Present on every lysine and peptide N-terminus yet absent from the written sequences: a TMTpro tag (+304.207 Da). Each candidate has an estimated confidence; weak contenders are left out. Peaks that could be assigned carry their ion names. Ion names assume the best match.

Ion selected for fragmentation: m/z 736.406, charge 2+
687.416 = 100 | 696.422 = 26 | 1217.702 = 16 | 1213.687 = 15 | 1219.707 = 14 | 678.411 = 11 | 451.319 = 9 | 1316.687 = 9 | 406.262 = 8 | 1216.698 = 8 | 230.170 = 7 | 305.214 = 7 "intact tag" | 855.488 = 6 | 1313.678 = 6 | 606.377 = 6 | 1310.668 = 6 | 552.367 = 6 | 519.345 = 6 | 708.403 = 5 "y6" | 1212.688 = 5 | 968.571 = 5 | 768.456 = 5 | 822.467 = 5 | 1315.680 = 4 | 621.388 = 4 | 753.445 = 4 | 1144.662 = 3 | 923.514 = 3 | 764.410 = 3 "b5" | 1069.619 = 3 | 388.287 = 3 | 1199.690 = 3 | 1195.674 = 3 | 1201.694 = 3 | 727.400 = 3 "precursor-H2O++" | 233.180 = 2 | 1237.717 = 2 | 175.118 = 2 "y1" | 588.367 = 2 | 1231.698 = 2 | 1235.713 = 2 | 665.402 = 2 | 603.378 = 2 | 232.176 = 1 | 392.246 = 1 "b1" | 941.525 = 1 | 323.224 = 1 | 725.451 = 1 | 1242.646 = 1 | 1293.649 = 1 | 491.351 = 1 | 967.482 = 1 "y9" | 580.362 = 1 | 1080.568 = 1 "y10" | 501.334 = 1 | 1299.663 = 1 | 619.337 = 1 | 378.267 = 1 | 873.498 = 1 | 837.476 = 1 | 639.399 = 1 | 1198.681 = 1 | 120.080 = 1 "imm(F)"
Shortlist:
1. SLGSDLTFATR 0.60
Measured neutral mass: 1470.797 Da

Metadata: Experimental condition: fraction: 1. The digestion used trypsin. Acquired with HCD fragmentation.